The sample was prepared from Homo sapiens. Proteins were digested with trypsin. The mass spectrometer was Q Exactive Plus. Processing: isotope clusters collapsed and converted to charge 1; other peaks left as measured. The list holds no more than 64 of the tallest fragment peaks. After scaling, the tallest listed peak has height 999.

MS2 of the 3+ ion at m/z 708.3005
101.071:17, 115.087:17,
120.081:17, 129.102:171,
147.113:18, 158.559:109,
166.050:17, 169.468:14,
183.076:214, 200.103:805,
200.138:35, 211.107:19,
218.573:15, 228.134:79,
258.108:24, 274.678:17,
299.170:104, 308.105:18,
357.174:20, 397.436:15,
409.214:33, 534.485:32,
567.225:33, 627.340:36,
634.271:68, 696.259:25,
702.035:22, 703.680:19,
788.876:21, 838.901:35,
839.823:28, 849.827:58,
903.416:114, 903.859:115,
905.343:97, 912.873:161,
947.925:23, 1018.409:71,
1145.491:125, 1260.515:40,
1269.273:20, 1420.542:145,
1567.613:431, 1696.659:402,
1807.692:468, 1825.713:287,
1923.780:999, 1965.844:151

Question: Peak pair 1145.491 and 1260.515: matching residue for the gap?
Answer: The separation is 115.024, consistent with aspartate (D) at residue mass 115.027.

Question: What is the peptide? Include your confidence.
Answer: AQVQEFC[+57.0215]DYGTKEEC[+57.0215]MK
ID confidence: 99%

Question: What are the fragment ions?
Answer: 101.071 = imm Q, 120.081 = imm F, 129.102 = y1-H2O, 147.113 = y1, 183.076 = b2-NH3, 200.103 = b2, 200.138 = QV-CO internal, 228.134 = QV internal, 258.108 = QE internal, 299.170 = b3, 308.105 = FC[+57.0215] internal, 357.174 = VQE internal, 409.214 = b4-H2O, 567.225 = y4, 696.259 = y5, 839.823 = y13-H2O^2+, 903.859 = y14-H2O^2+, 1145.491 = y9, 1260.515 = y10, 1420.542 = y11, 1567.613 = y12, 1696.659 = y13, 1807.692 = y14-NH3, 1923.780 = y15

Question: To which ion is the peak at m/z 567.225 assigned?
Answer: For m/z 567.225, the assignment is y4: the last 4 residues (ECMK), charge 1+.

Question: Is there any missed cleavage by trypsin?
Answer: No cut occurred after K12, so the count is 1.

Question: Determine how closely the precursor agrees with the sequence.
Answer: m/z (calc) = 708.3008; error = -0.4 ppm.

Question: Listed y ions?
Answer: y1, y4, y5, y9, y10, y11, y12, y13 and y15.